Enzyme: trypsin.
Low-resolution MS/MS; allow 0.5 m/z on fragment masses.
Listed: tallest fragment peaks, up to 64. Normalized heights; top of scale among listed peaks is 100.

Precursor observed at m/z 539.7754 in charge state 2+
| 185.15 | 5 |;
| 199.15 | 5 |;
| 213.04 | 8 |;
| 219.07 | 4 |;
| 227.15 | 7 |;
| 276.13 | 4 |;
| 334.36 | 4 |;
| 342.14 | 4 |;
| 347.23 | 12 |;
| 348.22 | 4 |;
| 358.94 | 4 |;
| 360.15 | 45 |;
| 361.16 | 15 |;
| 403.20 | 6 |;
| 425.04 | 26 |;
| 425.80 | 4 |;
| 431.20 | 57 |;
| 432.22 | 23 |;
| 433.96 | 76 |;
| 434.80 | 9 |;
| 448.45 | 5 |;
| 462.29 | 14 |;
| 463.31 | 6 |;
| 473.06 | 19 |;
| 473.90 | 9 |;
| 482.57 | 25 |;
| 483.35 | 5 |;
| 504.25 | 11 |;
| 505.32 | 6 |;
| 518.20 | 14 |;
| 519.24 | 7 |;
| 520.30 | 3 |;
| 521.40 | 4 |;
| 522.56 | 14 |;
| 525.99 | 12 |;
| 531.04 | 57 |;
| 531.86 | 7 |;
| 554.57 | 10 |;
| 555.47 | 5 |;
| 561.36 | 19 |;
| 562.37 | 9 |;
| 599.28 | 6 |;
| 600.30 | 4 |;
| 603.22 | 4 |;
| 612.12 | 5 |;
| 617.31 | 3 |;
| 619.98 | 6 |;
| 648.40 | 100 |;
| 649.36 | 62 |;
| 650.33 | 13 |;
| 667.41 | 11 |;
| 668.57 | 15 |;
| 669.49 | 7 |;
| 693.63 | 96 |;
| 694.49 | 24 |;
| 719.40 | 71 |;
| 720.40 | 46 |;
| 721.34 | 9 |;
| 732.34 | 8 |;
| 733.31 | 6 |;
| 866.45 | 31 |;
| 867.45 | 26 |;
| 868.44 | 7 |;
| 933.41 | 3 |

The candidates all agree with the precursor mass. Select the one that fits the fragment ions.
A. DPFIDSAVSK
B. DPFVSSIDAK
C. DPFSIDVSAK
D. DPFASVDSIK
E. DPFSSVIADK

Pick D, DPFASVDSIK. Matched b and y fragment ions: 7 for A, 7 for B, 7 for C, 14 for D and 6 for E.

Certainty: confident, 99%
Identified fragments: [(347.23, "y3"), (462.29, "y4"), (561.36, "y5"), (648.40, "y6"), (719.40, "y7"), (866.45, "y8"), (433.96, "y8++"), (482.57, "y9++"), (213.04, "b2"), (360.15, "b3"), (431.20, "b4"), (518.20, "b5"), (617.31, "b6"), (732.34, "b7"), (342.14, "b3-H2O"), (599.28, "b6-H2O"), (185.15, "a2"), (403.20, "a4"), (531.04, "p-H2O++"), (361.16, "b3 M+1"), (432.22, "b4 M+1"), (562.37, "y5 M+1")]